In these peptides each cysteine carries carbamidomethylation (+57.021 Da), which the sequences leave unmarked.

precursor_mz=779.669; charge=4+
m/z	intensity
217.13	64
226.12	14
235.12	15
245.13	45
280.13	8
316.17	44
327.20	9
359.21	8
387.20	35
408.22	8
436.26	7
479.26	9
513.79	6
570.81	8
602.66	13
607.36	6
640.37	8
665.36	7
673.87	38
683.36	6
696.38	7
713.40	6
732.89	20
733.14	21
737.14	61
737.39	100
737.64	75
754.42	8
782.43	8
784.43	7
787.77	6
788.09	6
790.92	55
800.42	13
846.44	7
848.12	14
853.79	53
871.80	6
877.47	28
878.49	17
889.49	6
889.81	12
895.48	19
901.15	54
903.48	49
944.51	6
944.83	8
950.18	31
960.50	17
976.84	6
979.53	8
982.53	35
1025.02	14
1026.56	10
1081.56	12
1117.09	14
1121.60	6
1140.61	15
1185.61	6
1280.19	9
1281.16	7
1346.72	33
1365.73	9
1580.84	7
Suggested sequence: GIPFAAPTKALENPQPHPGWQGTLKAKNF (99%)
Modified residues: none
Chemical formula: C145H219N39O38
Theoretical neutral mass: 3114.6403 Da
Intensity explained: 72%
Protein match: Bile salt-activated lipase (CEL, P19835)
Protein's organism: Homo sapiens
Observed mass: 3114.647 Da
Peak labels:
217.13	64	internal PF-CO
226.12	14	internal PQ
235.12	15	internal PH
245.13	45	internal PF
280.13	8	y2
316.17	44	internal PFA
327.20	9	internal PTK
359.21	8	?
387.20	35	internal PFAA
408.22	8	y3
436.26	7	?
479.26	9	y4
513.79	6	?
570.81	8	?
602.66	13	y16³⁺
607.36	6	y5
640.37	8	internal PTKALE
665.36	7	y12-NH3²⁺
673.87	38	y12²⁺
683.36	6	?
696.38	7	?
713.40	6	?
732.89	20	?
733.14	21	?
737.14	61	y27⁴⁺
737.39	100	b8-H2O
737.64	75	?
754.42	8	?
782.43	8	?
784.43	7	?
787.77	6	y21³⁺
788.09	6	?
790.92	55	y14²⁺
800.42	13	?
846.44	7	y15-NH3²⁺
848.12	14	?
853.79	53	y23³⁺
871.80	6	?
877.47	28	y24³⁺
878.49	17	?
889.49	6	?
889.81	12	?
895.48	19	?
901.15	54	y25³⁺
903.48	49	y16²⁺
944.51	6	?
944.83	8	?
950.18	31	y26³⁺
960.50	17	y17²⁺
976.84	6	?
979.53	8	?
982.53	35	y27³⁺
1025.02	14	y18²⁺
1026.56	10	?
1081.56	12	y19²⁺
1117.09	14	y20²⁺
1121.60	6	?
1140.61	15	?
1185.61	6	?
1280.19	9	y23²⁺
1281.16	7	?
1346.72	33	y12
1365.73	9	?
1580.84	7	y14

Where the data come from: Origin (species): Homo sapiens. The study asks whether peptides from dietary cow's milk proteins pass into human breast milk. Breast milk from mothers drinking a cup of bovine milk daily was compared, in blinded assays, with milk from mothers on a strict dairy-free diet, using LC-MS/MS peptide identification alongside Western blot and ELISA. Breast milk peptide extracts analysed by HPLC-high resolution MS/MS on a Q Exactive instrument; peptides matched to bovine milk proteins. Sample details: material: breast milk. The fragments were produced by HCD.